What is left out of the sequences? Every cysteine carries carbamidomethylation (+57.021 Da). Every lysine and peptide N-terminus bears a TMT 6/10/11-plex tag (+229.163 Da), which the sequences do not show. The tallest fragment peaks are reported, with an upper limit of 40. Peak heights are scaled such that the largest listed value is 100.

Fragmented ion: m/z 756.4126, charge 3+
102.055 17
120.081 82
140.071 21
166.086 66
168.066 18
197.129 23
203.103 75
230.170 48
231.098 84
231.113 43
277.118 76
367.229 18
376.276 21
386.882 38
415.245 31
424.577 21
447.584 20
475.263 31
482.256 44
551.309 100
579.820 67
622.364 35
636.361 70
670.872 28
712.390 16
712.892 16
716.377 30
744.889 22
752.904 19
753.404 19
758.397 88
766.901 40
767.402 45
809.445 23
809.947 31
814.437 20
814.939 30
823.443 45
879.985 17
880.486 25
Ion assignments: 102.055 imm(E), 120.081 imm(F), 166.086 y1, 203.103 TE-CO internal, 230.170 intact tag, 231.098 TE internal, 277.118 y2-H2O, 367.229 b1, 482.256 b2, 551.309 b5++, 579.820 b6++, 636.361 b7++, 716.377 b8++, 766.901 b9++, 767.402 b9++ isotope, 814.437 b10-H2O++, 814.939 b10-H2O++ isotope, 823.443 b10++, 879.985 b11++, 880.486 b11++ isotope
Ranking:
#1 HDFKDGICTLLITEF - 99%
Formula: C98[13C]8H165N21[15N]2O29S; Theoretical neutral mass: 2266.2073 Da; Share of listed intensity explained: 64%; Backbone bonds with an ion: 10 of 14; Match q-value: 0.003; Protein match: Myomesin-1 (Myom1, Q62234)

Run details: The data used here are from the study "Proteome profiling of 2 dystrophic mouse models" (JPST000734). The origin of the sample is Mus musculus. Experimental condition: strain: C57BL/6 background; material: tibialis anterior muscle; health: mixed: healthy and Duchenne muscular dystrophy models; multiplexed genotypes: wild type, mdx, mdx52 (3 mice each); fraction: IEF fraction 47. Enzyme used for proteolysis: trypsin. Instrument: Q Exactive; fragmentation: HCD.